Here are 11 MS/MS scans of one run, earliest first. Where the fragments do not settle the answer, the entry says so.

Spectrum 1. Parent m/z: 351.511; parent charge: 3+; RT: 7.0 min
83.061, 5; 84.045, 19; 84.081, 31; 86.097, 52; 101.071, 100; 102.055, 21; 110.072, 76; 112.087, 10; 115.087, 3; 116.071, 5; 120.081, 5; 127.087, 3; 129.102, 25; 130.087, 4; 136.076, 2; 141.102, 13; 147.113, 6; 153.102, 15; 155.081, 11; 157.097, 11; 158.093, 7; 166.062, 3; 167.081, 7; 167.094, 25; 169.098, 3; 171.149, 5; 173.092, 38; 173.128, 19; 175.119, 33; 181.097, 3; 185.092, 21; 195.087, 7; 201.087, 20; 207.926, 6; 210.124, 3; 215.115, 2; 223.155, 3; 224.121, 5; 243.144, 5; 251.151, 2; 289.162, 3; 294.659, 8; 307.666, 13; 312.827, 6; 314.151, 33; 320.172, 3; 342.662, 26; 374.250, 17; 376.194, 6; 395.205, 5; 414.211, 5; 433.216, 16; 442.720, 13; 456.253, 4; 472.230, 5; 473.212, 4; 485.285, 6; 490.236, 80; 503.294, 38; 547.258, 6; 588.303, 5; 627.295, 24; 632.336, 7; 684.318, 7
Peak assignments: 175.119 = y1, 289.162 = y3, 376.194 = y4, 433.216 = y5, 490.236 = y6, 684.318 = y7, 342.662 = y7^2, 442.720 = y9^2, 169.098 = b2, 158.093 = y1-17, 215.115 = y2-17, 472.230 = y6-18, 473.212 = y6-17, 141.102 = a2, 395.205 = SIH[+57.0215] internal, 86.097 = immonium L/I, 110.072 = immonium H, 112.087 = immonium R-17
Suggested sequence: APSIH[+57.0215]GGSGGR
Estimated confidence: low
Alternative assignments: [+57.0215]-APSIHGGSGGR [very low]
Positional isomers that this scan does not fully resolve.
Measured neutral mass: 1051.511 Da

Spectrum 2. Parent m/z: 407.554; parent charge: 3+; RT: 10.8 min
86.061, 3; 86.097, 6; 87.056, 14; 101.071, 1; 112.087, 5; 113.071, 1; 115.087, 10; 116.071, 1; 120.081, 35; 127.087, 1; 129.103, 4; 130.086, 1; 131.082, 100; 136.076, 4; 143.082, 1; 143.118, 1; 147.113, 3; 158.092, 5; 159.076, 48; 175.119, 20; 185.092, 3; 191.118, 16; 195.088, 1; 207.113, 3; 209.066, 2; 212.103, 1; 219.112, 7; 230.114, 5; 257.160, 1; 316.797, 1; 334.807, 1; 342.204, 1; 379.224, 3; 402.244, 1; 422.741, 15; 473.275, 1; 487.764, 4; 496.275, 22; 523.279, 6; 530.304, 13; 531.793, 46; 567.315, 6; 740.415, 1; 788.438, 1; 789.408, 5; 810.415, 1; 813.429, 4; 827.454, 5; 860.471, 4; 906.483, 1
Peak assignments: 175.119 = y1, 402.244 = y3, 530.304 = y5, 379.224 = y7^2, 422.741 = y8^2, 496.275 = y9^2, 531.793 = y10^2, 567.315 = y11^2, 159.076 = b2, 230.114 = b3, 158.092 = y1-17, 257.160 = y2-17, 342.204 = y6-17^2, 740.415 = y7-17, 827.454 = y8-17, 487.764 = y9-17^2, 523.279 = y10-17^2, 212.103 = b3-18, 131.082 = a2, 115.087 = AA-28 internal, 143.082 = AA internal, 191.118 = AF-28 internal, 219.112 = AF internal, 101.071 = immonium Q, 112.087 = immonium R-17, 120.081 = immonium F
Suggested sequence: SAAFSGR[+14.0157]GAQVR
Estimated confidence: high
Alternative assignments: -
Elemental formula: C51H85N19O16; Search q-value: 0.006; Measured neutral mass: 1219.640 Da; Order taken from the database: G6-R7, G8-A9, Q10-V11

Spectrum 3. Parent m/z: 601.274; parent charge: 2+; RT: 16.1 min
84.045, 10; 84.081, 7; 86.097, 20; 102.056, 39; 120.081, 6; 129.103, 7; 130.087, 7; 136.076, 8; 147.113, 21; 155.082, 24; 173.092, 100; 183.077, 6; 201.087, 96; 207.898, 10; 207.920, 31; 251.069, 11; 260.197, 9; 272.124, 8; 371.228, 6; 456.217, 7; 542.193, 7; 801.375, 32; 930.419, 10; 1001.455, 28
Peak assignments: 147.113 = y1, 260.197 = y2, 801.375 = y6, 930.419 = y7, 1001.455 = y8, 201.087 = b2, 272.124 = b3, 129.103 = y1-18, 130.087 = y1-17, 371.228 = y3-17, 183.077 = b2-18, 173.092 = a2, 251.069 = SM[+31.9898] internal, 542.193 = SM[+31.9898]YQ internal, 84.045 = immonium E-18, 84.081 = immonium K-17, 86.097 = immonium L/I, 102.056 = immonium E, 136.076 = immonium Y
Suggested sequence: AEAESM[+31.9898]YQIK
Estimated confidence: high
Alternative assignments: -
Elemental formula: C50H80N12O20S; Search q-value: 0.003; Measured neutral mass: 1200.533 Da; Order taken from the database: A1-E2, S5-Q8

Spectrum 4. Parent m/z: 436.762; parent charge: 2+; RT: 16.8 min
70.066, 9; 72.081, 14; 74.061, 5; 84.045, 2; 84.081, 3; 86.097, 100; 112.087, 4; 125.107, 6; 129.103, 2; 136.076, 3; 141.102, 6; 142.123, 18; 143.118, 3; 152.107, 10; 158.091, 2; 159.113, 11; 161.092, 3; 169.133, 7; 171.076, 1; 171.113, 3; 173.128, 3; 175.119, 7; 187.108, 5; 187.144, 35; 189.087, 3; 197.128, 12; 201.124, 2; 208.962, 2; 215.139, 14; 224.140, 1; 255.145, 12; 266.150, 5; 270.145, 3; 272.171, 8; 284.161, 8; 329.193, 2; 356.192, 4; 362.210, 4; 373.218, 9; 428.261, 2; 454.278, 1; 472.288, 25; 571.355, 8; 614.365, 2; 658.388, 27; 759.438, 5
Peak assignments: 175.119 = y1, 272.171 = y2, 373.218 = y3, 472.288 = y4, 571.355 = y5, 658.388 = y6, 759.438 = y7, 215.139 = b2, 158.091 = y1-17, 255.145 = y2-17, 356.192 = y3-17, 454.278 = y4-18, 197.128 = b2-18, 284.161 = b3-18, 187.144 = a2, 159.113 = SV-28 internal, 161.092 = TS-28 internal, 171.076 = TS-18 internal, 173.128 = VT-28 internal, 187.108 = SV internal, 189.087 = TS internal, 201.124 = VT internal, 70.066 = immonium P, 72.081 = immonium V, 74.061 = immonium T, 86.097 = immonium L/I, 112.087 = immonium R-17
Suggested sequence: LTSVVTPR
Estimated confidence: very high
Alternative assignments: -
Elemental formula: C38H69N11O12; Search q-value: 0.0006; Measured neutral mass: 871.509 Da; Order taken from the database: none

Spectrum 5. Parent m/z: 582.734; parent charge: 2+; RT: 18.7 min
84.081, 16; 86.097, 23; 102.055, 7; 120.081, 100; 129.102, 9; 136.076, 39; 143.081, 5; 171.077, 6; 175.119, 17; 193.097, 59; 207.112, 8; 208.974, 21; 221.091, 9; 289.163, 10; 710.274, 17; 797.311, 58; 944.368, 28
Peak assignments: 175.119 = y1, 289.163 = y2, 710.274 = y5, 797.311 = y6, 944.368 = y7, 221.091 = b2, 193.097 = a2, 102.055 = immonium E, 120.081 = immonium F, 136.076 = immonium Y
Suggested sequence: GYFSEEM[+31.9898]NR
Estimated confidence: high
Alternative assignments: -
Elemental formula: C48H69N13O19S; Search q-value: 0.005; Measured neutral mass: 1163.453 Da; Order taken from the database: G1-Y2, E5-M7

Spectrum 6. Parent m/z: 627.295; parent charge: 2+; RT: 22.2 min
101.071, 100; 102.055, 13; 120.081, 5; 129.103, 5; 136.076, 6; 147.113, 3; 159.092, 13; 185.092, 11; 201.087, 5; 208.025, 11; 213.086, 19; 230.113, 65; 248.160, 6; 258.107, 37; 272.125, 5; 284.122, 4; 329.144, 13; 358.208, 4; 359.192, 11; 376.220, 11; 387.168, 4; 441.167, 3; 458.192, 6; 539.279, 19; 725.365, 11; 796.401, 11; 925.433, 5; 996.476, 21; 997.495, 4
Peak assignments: 147.113 = y1, 248.160 = y2, 376.220 = y3, 539.279 = y4, 725.365 = y5, 796.401 = y6, 925.433 = y7, 996.476 = y8, 258.107 = b2, 329.144 = b3, 458.192 = b4, 129.103 = y1-18, 358.208 = y3-18, 359.192 = y3-17, 101.071 = a1, 230.113 = a2, 201.087 = EA internal, 272.125 = AEA internal, 387.168 = EAW internal, 102.055 = immonium E, 136.076 = immonium Y, 159.092 = immonium W
Suggested sequence: [+57.0215]-AEAEAWYQTK
Estimated confidence: low
Alternative assignments: AE[+57.0215]AEAWYQTK [very low]
Positional isomers that this scan does not fully resolve.
Measured neutral mass: 1252.575 Da

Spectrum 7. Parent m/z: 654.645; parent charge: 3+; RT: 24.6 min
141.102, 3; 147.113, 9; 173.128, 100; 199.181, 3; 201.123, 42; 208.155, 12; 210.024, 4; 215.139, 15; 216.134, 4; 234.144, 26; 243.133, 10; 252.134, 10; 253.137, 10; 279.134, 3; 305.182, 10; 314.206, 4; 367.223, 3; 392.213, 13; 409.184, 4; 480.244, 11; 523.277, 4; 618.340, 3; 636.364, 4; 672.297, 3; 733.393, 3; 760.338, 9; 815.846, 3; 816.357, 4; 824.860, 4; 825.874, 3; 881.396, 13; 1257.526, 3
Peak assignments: 147.113 = y1, 234.144 = y2, 305.182 = y3, 392.213 = y4, 733.393 = y7, 760.338 = y13^2, 824.860 = y14^2, 881.396 = y15^2, 201.123 = b2, 314.206 = b3, 672.297 = b11^2, 216.134 = y2-18, 815.846 = y14-18^2, 816.357 = y14-17^2, 173.128 = a2, 215.139 = LE-28 internal, 243.133 = LE internal
Suggested sequence: SLLEGQEDH[+57.0215]YNNLSASK
Estimated confidence: low
Alternative assignments: SLLEGQE[+57.0215]DHYNNLSASK [very low]; SLLEGQED[+57.0215]HYNNLSASK [very low]
Positional isomers that this scan does not fully resolve.
Measured neutral mass: 1960.913 Da

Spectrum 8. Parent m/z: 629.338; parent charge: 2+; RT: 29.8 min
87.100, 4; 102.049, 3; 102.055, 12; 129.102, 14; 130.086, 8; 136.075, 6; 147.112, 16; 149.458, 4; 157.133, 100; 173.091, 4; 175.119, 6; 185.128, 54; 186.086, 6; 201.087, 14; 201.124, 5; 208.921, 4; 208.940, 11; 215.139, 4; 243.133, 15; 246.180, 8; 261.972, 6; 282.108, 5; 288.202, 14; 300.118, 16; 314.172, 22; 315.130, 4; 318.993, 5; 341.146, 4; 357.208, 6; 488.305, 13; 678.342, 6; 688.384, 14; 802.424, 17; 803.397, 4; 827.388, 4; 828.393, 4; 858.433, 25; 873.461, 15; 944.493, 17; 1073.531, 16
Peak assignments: 147.112 = y1, 246.180 = y2, 488.305 = y4, 688.384 = y6, 802.424 = y7, 873.461 = y8, 944.493 = y9, 1073.531 = y10, 185.128 = b2, 314.172 = b3, 129.102 = y1-18, 130.086 = y1-17, 357.208 = y3-18, 157.133 = a2, 173.091 = EA-28 internal, 186.086 = AN internal, 201.087 = EA internal, 215.139 = LE-28 internal, 243.133 = LE internal, 315.130 = NGE[+14.0157] internal, 102.055 = immonium E
Suggested sequence: ALEAANGE[+14.0157]LEVK
Estimated confidence: high
Alternative assignments: -
Elemental formula: C54H92N14O20; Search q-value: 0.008; Measured neutral mass: 1256.661 Da; Order taken from the database: A1-L2, G7-E8, L9-E10

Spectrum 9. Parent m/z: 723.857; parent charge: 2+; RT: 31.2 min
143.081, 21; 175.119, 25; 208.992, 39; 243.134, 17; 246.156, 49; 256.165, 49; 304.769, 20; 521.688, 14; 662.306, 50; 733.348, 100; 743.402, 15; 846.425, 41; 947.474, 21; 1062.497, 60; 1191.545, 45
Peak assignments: 175.119 = y1, 246.156 = y2, 662.306 = y5, 733.348 = y6, 846.425 = y7, 947.474 = y8, 1062.497 = y9, 1191.545 = y10, 143.081 = b2, 256.165 = b3, 243.134 = LE internal
Suggested sequence: AALEDTLAE[+57.0215]TEAR
Estimated confidence: very low
Alternative assignments: AALEDTLAETE[+57.0215]AR [very low]
Positional isomers that this scan does not fully resolve.
Measured neutral mass: 1445.699 Da

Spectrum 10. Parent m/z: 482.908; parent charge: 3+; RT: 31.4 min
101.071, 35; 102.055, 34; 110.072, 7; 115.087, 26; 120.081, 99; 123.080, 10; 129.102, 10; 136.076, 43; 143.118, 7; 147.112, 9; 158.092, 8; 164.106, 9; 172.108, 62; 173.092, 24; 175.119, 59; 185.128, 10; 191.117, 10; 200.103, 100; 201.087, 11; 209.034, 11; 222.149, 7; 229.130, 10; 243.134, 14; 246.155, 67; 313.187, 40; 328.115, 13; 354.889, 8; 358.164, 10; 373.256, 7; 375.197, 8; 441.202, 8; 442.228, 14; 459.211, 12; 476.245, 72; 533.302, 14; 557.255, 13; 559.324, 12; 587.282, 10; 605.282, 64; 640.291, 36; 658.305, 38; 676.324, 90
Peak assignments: 175.119 = y1, 246.155 = y2, 375.197 = y3, 476.245 = y4, 605.282 = y5, 676.324 = y6, 200.103 = b2, 313.187 = b3, 442.228 = b4, 557.255 = b5, 658.305 = b6, 158.092 = y1-17, 229.130 = y2-17, 587.282 = y5-18, 640.291 = b6-18, 101.071 = a1, 172.108 = a2, 173.092 = AE-28 internal, 185.128 = AL internal, 201.087 = AE internal, 243.134 = LE internal, 459.211 = LEDT internal, 102.055 = immonium E
Suggested sequence: [+57.0215]-AALEDTLAETEAR
Estimated confidence: moderate
Alternative assignments: -
Measured neutral mass: 1445.702 Da

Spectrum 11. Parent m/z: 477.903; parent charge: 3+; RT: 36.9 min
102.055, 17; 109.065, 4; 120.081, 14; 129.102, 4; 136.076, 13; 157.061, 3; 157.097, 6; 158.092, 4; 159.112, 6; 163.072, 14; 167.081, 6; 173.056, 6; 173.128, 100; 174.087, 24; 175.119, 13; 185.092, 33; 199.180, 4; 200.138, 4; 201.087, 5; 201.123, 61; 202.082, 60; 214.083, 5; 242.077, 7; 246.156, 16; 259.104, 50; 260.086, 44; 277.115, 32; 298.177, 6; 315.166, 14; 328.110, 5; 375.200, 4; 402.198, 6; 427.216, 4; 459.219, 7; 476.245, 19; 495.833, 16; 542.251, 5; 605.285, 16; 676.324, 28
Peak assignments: 175.119 = y1, 246.156 = y2, 375.200 = y3, 476.245 = y4, 605.285 = y5, 676.324 = y6, 185.092 = b2, 298.177 = b3, 427.216 = b4, 542.251 = b5, 158.092 = y1-17, 459.219 = y4-17, 167.081 = b2-18, 157.097 = a2, 102.055 = immonium E
Suggested sequence: [+42.0106]-AALEDTLAETEAR
Estimated confidence: high
Alternative assignments: -
Elemental formula: C59H98N16O25; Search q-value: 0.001; Measured neutral mass: 1430.687 Da; Order taken from the database: A1-A2, T6-L7

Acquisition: The specimen is from Homo sapiens. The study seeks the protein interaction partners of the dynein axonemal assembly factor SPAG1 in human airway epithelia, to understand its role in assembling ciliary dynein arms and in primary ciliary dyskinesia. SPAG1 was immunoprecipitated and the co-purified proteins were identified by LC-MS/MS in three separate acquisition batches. Proteolytic enzyme: trypsin. Instrument: Q Exactive HF (fragmentation by HCD).